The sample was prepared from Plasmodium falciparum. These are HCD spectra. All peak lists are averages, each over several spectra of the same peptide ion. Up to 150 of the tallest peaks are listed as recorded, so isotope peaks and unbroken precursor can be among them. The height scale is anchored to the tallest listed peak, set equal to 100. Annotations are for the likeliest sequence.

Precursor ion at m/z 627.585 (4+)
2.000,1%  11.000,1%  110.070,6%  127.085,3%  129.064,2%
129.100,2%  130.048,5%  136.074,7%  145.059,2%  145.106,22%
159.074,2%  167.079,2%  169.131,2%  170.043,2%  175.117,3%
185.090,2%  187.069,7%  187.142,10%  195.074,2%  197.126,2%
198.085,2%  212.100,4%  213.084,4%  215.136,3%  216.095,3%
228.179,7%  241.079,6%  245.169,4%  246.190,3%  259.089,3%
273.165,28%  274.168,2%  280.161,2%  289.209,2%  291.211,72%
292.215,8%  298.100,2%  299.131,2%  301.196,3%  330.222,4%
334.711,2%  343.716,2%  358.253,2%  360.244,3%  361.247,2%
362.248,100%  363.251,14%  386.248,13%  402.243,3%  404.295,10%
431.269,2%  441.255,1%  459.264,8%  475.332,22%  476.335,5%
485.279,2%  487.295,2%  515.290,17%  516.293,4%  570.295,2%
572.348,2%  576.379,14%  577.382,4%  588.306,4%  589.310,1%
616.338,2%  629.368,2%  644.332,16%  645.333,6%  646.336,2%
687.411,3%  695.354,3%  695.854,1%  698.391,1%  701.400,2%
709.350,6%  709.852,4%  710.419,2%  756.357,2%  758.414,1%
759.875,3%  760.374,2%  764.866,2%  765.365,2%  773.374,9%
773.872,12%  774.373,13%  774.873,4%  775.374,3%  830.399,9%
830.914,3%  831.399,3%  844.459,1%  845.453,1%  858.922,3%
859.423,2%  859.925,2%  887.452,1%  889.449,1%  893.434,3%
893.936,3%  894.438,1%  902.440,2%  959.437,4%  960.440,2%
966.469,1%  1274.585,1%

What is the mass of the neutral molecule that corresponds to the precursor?
Subtract 1.00728 from the m/z and multiply the result by 4: 2506.311 Da.

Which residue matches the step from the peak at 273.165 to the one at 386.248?
Between the peaks lies a gap of 113.083, matching leucine or isoleucine (L/I), for which the residue mass is 113.084.

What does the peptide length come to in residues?
Its length is 19 residues.

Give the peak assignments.
145.059: int GS
145.106: tag ion
159.074: int EG-28
187.069: int EG
187.142: int TI-28
197.126: int TI-18
198.085: int SQ-18
215.136: int TI
216.095: int SQ
241.079: int EE-18
245.169: a1
259.089: int EE
273.165: b1
274.168: b1 isotope
291.211: y1
292.215: y1 isotope
330.222: int GK(itraq4)
343.716: y5-18^2
358.253: a2
362.248: y2
363.251: y2 isotope
386.248: b2
402.243: int K(itraq4)E
441.255: int EGK(itraq4)-18
459.264: int EGK(itraq4)
475.332: y3
476.335: y3 isotope
487.295: a3
515.290: b3
516.293: b3 isotope
572.348: int GK(itraq4)EL
576.379: y4
577.382: y4 isotope
588.306: int EEGK(itraq4)
589.310: int EEGK(itraq4) isotope
616.338: a4
644.332: b4
645.333: b4 isotope
646.336: b4 2nd isotope
687.411: y5-17
709.350: b10^2
709.852: b10^2 isotope
710.419: y11^2
764.866: b11-18^2
765.365: b11-18^2 isotope
773.374: b5
773.872: b11^2
774.373: b11^2 isotope
774.873: b11^2 2nd isotope
775.374: b11^2 3rd isotope
830.399: b6
831.399: b6 isotope
858.922: b13^2
859.423: b13^2 isotope
859.925: b13^2 2nd isotope
893.434: b14-18^2
893.936: b14-18^2 isotope
894.438: b14-18^2 2nd isotope
902.440: b14^2
959.437: b7
960.440: b7 isotope
966.469: b15^2

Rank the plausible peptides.
(itraq4)-QIEEEGEEGK(itraq4)ELGSQTIAK(itraq4)
Chance of being right: 99%